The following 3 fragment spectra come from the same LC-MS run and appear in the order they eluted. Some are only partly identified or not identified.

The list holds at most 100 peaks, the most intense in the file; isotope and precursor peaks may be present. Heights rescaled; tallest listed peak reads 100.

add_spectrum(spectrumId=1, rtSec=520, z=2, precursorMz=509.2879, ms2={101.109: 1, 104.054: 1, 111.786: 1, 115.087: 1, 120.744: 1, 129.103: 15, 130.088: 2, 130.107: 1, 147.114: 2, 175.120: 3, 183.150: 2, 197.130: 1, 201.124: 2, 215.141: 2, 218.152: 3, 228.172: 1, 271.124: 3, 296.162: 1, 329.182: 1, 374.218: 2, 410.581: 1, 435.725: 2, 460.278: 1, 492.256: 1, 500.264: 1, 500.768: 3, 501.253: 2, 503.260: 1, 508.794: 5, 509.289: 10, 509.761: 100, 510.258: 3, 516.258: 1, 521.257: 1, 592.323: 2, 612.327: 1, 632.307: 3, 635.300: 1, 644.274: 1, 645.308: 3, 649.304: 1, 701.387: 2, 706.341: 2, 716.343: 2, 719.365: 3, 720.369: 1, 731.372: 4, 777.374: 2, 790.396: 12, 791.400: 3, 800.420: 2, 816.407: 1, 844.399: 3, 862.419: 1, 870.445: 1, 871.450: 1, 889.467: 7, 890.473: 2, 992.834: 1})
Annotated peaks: nothing assigned
Candidates: unassigned
Several fragments fit a peptide of similar m/z: MRVEEAQR/2 at m/z 509.76, with y1 175.120, y3 374.218, y4 503.260, b4 516.258, b6 716.343, y6 731.372, b7 844.399

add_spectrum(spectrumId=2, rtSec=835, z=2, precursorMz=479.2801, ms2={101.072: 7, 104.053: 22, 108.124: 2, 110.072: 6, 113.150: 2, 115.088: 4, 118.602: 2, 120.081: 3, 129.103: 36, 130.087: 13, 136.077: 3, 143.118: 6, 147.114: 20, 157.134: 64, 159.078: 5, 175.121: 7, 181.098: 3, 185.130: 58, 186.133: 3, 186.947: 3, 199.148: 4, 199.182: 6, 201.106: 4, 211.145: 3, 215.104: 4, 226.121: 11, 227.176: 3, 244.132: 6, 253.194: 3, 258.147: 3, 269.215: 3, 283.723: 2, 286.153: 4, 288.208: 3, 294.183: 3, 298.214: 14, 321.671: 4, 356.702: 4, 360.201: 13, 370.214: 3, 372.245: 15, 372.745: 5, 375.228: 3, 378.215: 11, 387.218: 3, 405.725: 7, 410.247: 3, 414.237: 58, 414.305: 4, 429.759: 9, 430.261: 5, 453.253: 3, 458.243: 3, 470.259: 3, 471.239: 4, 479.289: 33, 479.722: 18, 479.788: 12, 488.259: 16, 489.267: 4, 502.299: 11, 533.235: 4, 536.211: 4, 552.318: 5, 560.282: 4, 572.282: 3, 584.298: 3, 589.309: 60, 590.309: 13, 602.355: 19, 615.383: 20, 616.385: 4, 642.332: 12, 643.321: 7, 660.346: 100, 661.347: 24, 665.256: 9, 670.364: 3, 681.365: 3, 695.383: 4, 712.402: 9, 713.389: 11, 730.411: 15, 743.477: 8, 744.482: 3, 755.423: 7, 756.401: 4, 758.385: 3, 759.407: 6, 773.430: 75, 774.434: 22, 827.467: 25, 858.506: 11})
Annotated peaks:
mz,ion
660.346,y6
773.430,y7
157.134,a2
589.309,y5
185.130,b2
414.237,int LATQ
661.347,y6 isotope
774.434,y7 isotope
488.259,y4
298.214,b3
360.201,y3
590.309,y5 isotope
642.332,y6-H2O
378.215,y7-H2O^2
643.321,y6-NH3
755.423,y7-H2O
175.121,y1
101.072,imm. Q
199.182,int LL-CO
286.153,y2-NH3
321.671,y6-H2O^2
489.267,y4 isotope
756.401,y7-NH3
471.239,y4-NH3
387.218,y7^2
227.176,int LL
572.282,y5-NH3
186.133,b2 isotope
Candidates:
1. ALLATQGQR | almost certain
Modified residues: none | Calculated mass: 956.5403 Da | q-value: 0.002 | Order not shown by the fragments: A1-L2, G7-Q8

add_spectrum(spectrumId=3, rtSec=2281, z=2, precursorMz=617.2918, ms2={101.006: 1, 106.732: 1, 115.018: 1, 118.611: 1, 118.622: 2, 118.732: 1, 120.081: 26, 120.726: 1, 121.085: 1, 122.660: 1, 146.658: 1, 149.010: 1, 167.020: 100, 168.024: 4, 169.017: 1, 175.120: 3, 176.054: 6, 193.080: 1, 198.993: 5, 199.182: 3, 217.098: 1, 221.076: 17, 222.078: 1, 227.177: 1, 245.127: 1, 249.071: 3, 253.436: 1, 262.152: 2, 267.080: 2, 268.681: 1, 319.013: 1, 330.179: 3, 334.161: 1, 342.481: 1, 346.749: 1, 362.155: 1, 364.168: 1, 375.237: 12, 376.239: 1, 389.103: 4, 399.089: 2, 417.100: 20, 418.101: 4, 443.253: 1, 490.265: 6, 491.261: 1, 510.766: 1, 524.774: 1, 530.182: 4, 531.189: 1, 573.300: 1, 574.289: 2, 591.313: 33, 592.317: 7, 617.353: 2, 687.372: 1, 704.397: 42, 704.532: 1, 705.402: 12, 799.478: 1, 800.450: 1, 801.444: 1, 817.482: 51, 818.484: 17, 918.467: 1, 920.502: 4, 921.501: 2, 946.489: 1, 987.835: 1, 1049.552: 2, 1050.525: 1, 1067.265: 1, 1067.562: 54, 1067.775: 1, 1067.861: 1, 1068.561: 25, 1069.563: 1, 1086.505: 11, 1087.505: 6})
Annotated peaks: nothing assigned
Candidates: unidentified

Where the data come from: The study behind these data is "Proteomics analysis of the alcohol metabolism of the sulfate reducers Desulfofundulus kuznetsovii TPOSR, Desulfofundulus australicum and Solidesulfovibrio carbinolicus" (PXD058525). The sample: material: cells; genotype: wild type; treatment: electron donor: methanol; dose: 20 mM; medium: sulfate basal medium with cobalt and vitamin B12; time: mid-exponential phase. Enzymatic digestion was performed using trypsin. Fragmentation: HCD; instrument: Orbitrap Exploris 480.